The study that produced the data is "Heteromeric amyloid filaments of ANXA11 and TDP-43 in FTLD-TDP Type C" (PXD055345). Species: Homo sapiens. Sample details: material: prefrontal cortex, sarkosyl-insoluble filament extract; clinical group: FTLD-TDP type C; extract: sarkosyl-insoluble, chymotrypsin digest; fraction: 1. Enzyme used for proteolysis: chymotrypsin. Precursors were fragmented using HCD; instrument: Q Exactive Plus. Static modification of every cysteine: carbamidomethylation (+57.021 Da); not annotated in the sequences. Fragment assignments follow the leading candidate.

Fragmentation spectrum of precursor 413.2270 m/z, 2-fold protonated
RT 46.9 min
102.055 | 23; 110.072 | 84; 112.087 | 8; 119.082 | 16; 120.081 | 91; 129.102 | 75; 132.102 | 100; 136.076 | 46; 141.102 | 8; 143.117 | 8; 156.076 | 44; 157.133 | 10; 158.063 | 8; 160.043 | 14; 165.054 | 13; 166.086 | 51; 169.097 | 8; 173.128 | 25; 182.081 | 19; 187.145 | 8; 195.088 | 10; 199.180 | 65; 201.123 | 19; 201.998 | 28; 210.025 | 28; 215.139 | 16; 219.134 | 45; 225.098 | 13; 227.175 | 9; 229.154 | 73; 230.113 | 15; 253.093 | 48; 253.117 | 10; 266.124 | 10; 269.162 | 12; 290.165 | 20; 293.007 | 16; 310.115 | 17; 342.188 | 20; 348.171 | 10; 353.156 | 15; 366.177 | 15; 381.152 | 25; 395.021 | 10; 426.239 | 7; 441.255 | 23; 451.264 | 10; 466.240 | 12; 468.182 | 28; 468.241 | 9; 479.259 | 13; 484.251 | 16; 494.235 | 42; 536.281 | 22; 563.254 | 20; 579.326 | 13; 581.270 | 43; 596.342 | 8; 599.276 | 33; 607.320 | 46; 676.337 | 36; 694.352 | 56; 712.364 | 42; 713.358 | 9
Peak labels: y1 (132.102) | immonium H (110.072) | a2 (199.180) | b7 (694.352) | b6 (607.320) | y2 (219.134) | y6-H2O (581.270) | y7 (712.364) | b7-H2O (676.337) | y6 (599.276) | internal DHGA (381.152) | b5 (536.281) | y2-H2O (201.123) | internal DHG (310.115) | y5 (484.251) | internal HGAS (353.156) | internal LDH (366.177) | a6 (579.326) | b4 (479.259) | y5-H2O (466.240) | a4 (451.264) | internal HGA (266.124) | b2 (227.175)
Ranked matches:
1) LLDHGASL | confident, 99%
PTMs: none
Precursor error: +0.3 ppm
Backbone bonds with an ion: 7 of 7
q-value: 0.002
Protein match: Ankyrin-3 (ANK3, Q12955)
Protein's organism: Homo sapiens
Observed mass: 824.439 Da
Order not fixed by the main ion series: none